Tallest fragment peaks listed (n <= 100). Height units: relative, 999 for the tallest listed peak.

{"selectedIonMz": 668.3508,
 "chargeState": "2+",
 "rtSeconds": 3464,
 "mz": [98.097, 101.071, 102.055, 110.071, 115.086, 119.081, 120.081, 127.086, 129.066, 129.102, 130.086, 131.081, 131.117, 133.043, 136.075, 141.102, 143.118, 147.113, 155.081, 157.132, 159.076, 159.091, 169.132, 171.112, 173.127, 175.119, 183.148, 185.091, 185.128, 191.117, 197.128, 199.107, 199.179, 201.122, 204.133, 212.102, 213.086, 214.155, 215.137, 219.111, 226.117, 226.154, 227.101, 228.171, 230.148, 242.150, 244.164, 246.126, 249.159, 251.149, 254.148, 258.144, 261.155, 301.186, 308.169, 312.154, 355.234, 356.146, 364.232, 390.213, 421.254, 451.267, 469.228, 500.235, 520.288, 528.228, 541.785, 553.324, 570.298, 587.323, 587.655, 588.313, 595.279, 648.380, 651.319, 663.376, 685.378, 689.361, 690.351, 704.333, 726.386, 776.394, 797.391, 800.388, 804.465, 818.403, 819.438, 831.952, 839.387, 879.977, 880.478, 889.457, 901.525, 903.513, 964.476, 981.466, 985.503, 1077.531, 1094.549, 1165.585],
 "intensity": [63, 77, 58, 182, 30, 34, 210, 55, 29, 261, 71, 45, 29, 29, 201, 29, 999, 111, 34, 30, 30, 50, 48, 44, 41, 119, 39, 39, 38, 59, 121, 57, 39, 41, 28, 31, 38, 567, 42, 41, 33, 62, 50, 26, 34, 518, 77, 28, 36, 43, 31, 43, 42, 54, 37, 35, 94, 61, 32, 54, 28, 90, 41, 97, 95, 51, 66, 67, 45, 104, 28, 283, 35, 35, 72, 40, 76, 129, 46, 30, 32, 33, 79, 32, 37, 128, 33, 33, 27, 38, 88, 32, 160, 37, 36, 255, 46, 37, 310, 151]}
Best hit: [Carbamidomethyl]-IALYETPTGWK - leaning
Measured neutral mass: 1334.687 Da
Peak labels: Imm-E (102.055), y1-H2O (129.102), y1-NH3 (130.086), internal TG-CO (131.081), Imm-Y (136.075), a1 (143.118), y1 (147.113), internal AL-CO (157.132), internal TG (159.076), Imm-W (159.091), b1 (171.112), internal AL (185.128), internal TP (199.107), a2 (214.155), b2 (242.150), b3 (355.234), y3 (390.213), y5-H2O (570.298), y5 (588.313), y6 (689.361), y7-H2O (800.388), y7 (818.403), y8 (981.466), b9-H2O (985.503), y9-NH3 (1077.531), y9 (1094.549), y10 (1165.585)

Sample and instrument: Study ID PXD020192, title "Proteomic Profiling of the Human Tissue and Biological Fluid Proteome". Sample species: Homo sapiens. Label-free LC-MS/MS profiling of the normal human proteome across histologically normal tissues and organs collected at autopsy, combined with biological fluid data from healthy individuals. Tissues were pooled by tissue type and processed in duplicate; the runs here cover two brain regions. Experimental condition: material: medulla oblongata; clinical group: normal. Digestion of the proteins employed trypsin. Data were collected with HCD fragmentation on Q Exactive HF.